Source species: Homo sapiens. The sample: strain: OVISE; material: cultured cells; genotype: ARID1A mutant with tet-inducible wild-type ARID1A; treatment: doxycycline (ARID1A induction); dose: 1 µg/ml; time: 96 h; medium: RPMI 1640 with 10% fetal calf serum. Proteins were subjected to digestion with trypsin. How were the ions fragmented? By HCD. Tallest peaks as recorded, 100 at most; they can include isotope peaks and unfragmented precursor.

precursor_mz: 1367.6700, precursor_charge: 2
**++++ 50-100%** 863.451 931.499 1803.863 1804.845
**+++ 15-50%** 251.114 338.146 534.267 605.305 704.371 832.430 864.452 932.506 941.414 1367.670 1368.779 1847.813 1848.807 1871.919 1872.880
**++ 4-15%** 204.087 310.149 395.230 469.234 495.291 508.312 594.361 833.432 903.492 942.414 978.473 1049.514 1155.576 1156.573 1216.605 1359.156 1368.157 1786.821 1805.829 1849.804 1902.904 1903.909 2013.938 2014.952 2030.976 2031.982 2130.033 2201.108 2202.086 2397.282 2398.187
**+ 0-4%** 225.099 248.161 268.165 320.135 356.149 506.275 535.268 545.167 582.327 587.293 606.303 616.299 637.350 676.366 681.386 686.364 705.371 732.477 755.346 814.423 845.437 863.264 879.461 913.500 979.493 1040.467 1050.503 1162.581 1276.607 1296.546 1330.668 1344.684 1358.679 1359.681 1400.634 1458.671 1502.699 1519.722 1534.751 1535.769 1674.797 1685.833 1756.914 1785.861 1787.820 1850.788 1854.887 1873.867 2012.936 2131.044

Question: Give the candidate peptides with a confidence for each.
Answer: [Acetyl]-AHSPVAVQVPGMQNNIADPEELFTK
Posterior probability: 99%

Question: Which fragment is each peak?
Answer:
mz,ion
225.099,int(HS)
248.161,y2
251.114,b2
268.165,int(PVA)
310.149,a3
320.135,b3-H2O
338.146,b3
395.230,y3
495.291,int(PVAVQ)
506.275,a5
508.312,y4
534.267,b5
535.268,b5 13C
587.293,b6-H2O
594.361,int(PVAVQV)
605.305,b6
606.303,b6 13C
616.299,int(PEELF)
637.350,y5
686.364,b7-H2O
704.371,b7
705.371,b7 13C
814.423,b8-H2O
832.430,b8
833.432,b8 13C
845.437,y7-H2O
863.451,y7
864.452,y7 13C
913.500,b9-H2O
931.499,b9
932.506,b9 13C
978.473,y8
1049.514,y9
1162.581,y10
1216.605,b12
1344.684,b13
1358.679,precursor-H2O²⁺
1359.156,precursor-NH3²⁺
1367.670,precursor²⁺
1685.833,b16
1756.914,b17
1785.861,y16-H2O
1786.821,y16-NH3
1787.820,y16-NH3 13C
1803.863,y16
1854.887,b18-NH3
1871.919,b18
1902.904,y17
1903.909,y17 13C
2012.936,y18-H2O
2013.938,y18-NH3
2014.952,y18-NH3 13C
2030.976,y18
2031.982,y18 13C
2130.033,y19
2131.044,y19 13C
2201.108,y20

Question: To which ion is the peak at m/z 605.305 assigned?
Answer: For m/z 605.305, the assignment is b6: the first 6 residues (AHSPVA), charge 1+.

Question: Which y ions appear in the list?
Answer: y2, y3, y4, y5, y7, y8, y9, y10, y16, y17, y18, y19 and y20.

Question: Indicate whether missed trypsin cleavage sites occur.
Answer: The peptide contains none.

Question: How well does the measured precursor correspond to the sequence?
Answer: We calculate m/z 1367.6789, so the error is -6.5 ppm.